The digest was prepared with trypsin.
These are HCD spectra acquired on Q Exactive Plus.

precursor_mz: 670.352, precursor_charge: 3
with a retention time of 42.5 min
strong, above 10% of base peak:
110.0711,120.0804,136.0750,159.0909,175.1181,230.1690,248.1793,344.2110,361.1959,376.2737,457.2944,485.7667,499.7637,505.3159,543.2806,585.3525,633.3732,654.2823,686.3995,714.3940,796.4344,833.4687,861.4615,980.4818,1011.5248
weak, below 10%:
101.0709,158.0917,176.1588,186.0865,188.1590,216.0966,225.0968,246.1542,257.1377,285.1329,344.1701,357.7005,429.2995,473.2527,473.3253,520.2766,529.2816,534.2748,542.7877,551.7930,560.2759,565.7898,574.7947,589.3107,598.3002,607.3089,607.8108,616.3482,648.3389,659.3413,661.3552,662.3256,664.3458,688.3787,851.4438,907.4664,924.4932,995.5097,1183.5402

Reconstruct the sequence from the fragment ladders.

The precursor's neutral mass is 2008.034 Da, given m/z 670.352 and charge 3+.

y series from the C-terminal end, starting value H2O + H+ (19.018):
y1 376.2737: +357.2559 = K(+229.16)
y2 505.3159: +129.0422 = E
y3 633.3732: +128.0573 = Q
y4 796.4344: +163.0612 = Y
y5 924.4932: +128.0588 = Q
y6 1011.5248: +87.0316 = S
Delta (MH+ - last y): 997.52 = an unassigned stretch

b ladder (N-terminus first), start = proton (1.007):
b1 344.2110: +343.2037 = N with the terminal +229.16
b2 457.2944: +113.0834 = L/I
b3 585.3525: +128.0581 = Q
b4 714.3940: +129.0415 = E
b5 861.4615: +147.0675 = F

Given the precursor mass, the b ion at 861.4615 and the y ion at 1011.5248 break bonds that are 137.06 apart: H

Answer: the peptide is (tmt)-NLQEFHSQYQEK(tmt), with calculated mass 2008.042 Da. Telling L from I takes more than these masses.

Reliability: high, 99%
Explained peaks:
ion	m/z
imm(H)	110.0711
intact tag	230.1690
b4	714.3940
b5	861.4615
y1	376.2737
imm(F)	120.0804
imm(Y)	136.0750
b3	585.3525
y2	505.3159
y4	796.4344
y3	633.3732
b1	344.2110
y6	1011.5248
b6++	499.7637
b7++	543.2806
b2	457.2944
a5	833.4687
a4	686.3995
int. SQ	216.0966
b7-H2O++	534.2748
y5	924.4932
int. HS	225.0968
parent-H2O+++	664.3458
int. FH	285.1329
y3-NH3	616.3482
b8++ iso1	607.8108
y5-NH3	907.4664
b8-H2O++	598.3002
b8++	607.3089
int. FH-CO	257.1377
imm(Q)	101.0709
a2	429.2995
y7++	574.7947
y7-H2O++	565.7898